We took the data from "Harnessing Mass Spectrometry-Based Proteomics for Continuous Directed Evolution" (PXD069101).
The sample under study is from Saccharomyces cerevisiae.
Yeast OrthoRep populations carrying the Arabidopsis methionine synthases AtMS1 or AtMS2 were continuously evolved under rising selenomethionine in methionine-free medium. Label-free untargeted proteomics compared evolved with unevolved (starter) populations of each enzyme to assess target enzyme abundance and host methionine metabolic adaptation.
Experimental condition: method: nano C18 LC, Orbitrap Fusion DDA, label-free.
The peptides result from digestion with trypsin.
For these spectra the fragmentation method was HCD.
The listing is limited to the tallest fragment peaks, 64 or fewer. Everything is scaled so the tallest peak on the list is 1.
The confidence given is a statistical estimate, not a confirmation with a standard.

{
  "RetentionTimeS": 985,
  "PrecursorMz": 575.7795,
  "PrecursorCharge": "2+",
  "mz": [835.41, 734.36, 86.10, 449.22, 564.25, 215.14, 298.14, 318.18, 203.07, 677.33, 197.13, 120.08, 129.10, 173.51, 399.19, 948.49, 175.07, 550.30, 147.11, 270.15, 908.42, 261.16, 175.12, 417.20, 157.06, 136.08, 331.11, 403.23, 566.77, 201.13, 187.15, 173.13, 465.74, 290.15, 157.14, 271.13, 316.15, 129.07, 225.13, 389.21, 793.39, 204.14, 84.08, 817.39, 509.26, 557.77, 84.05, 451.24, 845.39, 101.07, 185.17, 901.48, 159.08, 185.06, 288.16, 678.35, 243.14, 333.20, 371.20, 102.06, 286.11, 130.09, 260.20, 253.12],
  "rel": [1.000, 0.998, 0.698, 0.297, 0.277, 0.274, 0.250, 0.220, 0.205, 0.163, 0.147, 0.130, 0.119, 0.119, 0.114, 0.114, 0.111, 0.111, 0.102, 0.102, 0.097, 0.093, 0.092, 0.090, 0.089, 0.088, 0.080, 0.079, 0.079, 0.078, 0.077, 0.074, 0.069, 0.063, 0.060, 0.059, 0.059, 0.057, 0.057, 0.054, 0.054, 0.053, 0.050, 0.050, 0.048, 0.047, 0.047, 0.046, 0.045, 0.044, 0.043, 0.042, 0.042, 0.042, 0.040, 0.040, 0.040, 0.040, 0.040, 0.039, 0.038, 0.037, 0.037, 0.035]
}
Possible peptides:
* N(deam)SLTGLDMGGGK [almost certain]
PTMs: deamidation on N1
Molecular formula: C46H79N13O19S
Theoretical neutral mass: 1149.5336 Da
Precursor error: +9.4 ppm
Matched intensity: 76%
Bond coverage: 10 of 11
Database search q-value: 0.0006
Organism: Saccharomyces cerevisiae
Order taken from the database: N1-S2
Fragment assignments: 84.08: immonium K-NH3; 86.10: immonium L/I; 129.10: y1-H2O; 130.09: y1-NH3; 147.11: y1; 159.08: internal TG; 173.13: internal SL-CO; 175.07: a2; 185.06: b2-H2O; 187.15: internal LT-CO; 197.13: internal LT-H2O; 201.13: internal SL; 203.07: b2; 204.14: y2; 215.14: internal LT; 261.16: y3; 288.16: a3; 298.14: b3-H2O; 316.15: b3; 318.18: y4; 389.21: a4; 399.19: b4-H2O; 417.20: b4; 449.22: y5; 465.74: y10-H2O^2; 509.26: y11-H2O^2; 564.25: y6; 566.77: precursor-H2O^2; 677.33: y7; 734.36: y8; 817.39: y9-H2O; 835.41: y9; 948.49: y10